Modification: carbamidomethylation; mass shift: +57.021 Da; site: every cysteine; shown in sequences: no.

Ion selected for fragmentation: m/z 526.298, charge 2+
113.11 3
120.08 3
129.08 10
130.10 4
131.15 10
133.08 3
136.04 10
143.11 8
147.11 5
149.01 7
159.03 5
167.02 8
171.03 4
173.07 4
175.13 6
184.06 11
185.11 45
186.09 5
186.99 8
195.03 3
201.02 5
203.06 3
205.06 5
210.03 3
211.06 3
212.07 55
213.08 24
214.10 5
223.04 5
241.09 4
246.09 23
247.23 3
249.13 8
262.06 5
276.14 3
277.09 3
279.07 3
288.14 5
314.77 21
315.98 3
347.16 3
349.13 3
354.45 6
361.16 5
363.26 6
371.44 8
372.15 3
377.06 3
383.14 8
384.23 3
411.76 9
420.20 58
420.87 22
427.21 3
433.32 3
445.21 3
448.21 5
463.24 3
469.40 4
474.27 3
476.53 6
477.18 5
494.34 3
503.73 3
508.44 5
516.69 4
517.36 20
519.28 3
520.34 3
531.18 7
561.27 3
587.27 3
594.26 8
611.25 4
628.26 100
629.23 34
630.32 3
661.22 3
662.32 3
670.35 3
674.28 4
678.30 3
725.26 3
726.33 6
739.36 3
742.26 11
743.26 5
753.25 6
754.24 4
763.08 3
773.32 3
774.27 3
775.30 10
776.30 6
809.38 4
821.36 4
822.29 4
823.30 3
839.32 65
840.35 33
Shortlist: {"VLPNPGLDAR": 0.99}
Modified residues: none
Explained intensity: 53%
Cleavages seen: 8 of 9
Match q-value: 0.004
Source protein: Sodium-dependent neutral amino acid transporter B(0)AT1 (SLC6A19, Q695T7)
Precursor neutral mass: 1050.581 Da
Residues the ladder does not order: V1-L2
Ions assigned: 175.13 [y1], 185.11 [a2], 195.03 [b2-H2O], 213.08 [b2], 246.09 [y2], 314.77 [y6++], 361.16 [y3], 420.20 [y8++], 474.27 [y4], 517.36 [precursor-H2O++], 531.18 [y5], 561.27 [b6-NH3], 611.25 [y6-NH3], 628.26 [y6], 629.23 [y6 isotope], 674.28 [b7-NH3], 725.26 [y7-NH3], 742.26 [y7], 743.26 [y7 isotope], 821.36 [y8-H2O], 822.29 [y8-NH3], 823.30 [y8-NH3 isotope], 839.32 [y8], 840.35 [y8 isotope]

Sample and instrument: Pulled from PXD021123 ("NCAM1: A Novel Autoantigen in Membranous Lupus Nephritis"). Taxon: Homo sapiens. Sample conditions: material: frozen kidney biopsy tissue; extract: IgG co-immunoprecipitation (protein G beads). Peptides were generated by digestion with trypsin. The peptide ions were fragmented by HCD; the mass spectrometer was Orbitrap Fusion Lumos. The fragment scans are low resolution (about ±0.5 m/z).